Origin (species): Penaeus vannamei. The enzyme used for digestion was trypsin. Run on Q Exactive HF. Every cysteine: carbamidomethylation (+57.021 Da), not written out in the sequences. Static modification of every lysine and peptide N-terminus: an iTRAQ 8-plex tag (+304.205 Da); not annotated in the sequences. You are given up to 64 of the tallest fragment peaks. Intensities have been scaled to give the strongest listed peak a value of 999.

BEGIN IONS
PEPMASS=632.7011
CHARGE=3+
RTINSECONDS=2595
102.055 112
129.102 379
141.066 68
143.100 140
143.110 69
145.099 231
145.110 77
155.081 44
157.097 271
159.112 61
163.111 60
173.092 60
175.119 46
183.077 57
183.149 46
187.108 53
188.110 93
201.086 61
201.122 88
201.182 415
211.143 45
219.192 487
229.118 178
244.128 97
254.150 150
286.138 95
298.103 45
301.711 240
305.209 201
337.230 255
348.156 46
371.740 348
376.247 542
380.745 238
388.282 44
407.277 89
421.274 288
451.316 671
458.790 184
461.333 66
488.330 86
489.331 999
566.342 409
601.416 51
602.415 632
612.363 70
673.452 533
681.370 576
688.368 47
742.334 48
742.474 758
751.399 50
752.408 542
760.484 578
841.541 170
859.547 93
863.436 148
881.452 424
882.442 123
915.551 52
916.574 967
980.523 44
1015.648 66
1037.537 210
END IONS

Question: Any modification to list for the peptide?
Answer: Modifications to report: none.

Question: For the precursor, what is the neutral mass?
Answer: In daltons, 1895.081, from (m/z − 1.00728) × 3.

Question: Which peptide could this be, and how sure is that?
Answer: AILASVGVEADDK
Match probability: 0.99

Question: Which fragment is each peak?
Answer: imm. E 102.055, VG-CO internal 129.102, VG internal 157.097, SV-CO internal 159.112, EA-CO internal 173.092, EA-H2O internal 183.077, SV internal 187.108, EA internal 201.086, VE-CO internal 201.122, VE internal 229.118, SVG internal 244.128, GVE internal 286.138, cleaved tag 305.209, b1 376.247, y1 451.316, a2 461.333, b2 489.331, y2 566.342, b3 602.415, b4 673.452, y3 681.370, b5-H2O 742.474, y4 752.408, b5 760.484, b6-H2O 841.541, b6 859.547, y5-H2O 863.436, y5 881.452, b7 916.574, y6 980.523, b8 1015.648, y7 1037.537

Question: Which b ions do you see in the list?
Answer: b1, b2, b3, b4, b5, b6, b7 and b8.

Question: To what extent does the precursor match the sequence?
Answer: The error is -0.6 ppm, given a calculated m/z of 632.7014.